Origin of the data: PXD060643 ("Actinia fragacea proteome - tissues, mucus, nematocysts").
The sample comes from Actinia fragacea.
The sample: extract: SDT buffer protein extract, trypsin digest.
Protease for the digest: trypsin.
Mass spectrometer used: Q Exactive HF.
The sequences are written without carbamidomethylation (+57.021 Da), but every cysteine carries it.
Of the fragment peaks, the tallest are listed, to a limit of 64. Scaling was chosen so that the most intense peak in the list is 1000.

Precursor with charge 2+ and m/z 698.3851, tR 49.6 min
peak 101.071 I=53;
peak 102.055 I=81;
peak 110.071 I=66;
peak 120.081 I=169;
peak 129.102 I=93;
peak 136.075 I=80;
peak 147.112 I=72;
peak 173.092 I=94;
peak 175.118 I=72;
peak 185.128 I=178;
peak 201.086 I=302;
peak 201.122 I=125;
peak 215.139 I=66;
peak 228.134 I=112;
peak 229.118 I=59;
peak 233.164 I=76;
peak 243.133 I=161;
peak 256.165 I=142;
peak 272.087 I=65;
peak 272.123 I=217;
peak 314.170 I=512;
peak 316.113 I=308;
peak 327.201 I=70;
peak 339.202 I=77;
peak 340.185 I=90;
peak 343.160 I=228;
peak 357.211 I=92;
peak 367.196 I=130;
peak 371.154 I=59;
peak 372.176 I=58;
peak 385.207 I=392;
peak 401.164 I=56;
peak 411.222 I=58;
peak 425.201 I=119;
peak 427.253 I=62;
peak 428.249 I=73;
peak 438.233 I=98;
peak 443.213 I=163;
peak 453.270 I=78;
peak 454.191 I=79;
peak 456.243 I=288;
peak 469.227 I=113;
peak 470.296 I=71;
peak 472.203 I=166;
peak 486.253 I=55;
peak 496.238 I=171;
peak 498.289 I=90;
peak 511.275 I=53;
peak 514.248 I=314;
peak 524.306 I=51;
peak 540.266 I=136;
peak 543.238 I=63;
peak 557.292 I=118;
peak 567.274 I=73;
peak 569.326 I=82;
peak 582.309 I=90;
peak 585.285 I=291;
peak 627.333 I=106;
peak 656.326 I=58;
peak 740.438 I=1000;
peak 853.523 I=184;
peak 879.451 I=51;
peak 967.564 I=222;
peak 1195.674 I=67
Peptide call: AEDLNLPNAVIAR
Confidence: 0.99
Chemical formula: C60H102N18O20
Calculated monoisotopic mass: 1394.7518 Da
Mass error: +2.8 ppm
Explained intensity: 35%
Backbone bonds with an ion: 6 of 12
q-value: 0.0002
Protein match: DNA polymerase epsilon subunit 3 (LOC116304953, A0A6P8IX46)
Order taken from the database: A1-E2, P7-A12
Identified fragments: 102.055: imm(E), 173.092: a2, 175.118: y1, 201.086: b2, 316.113: b3, 343.160: int. DLN, 456.243: int. DLNL, 472.203: int. EDLN, 543.238: b5, 656.326: b6, 740.438: y7, 853.523: y8, 967.564: y9, 1195.674: y11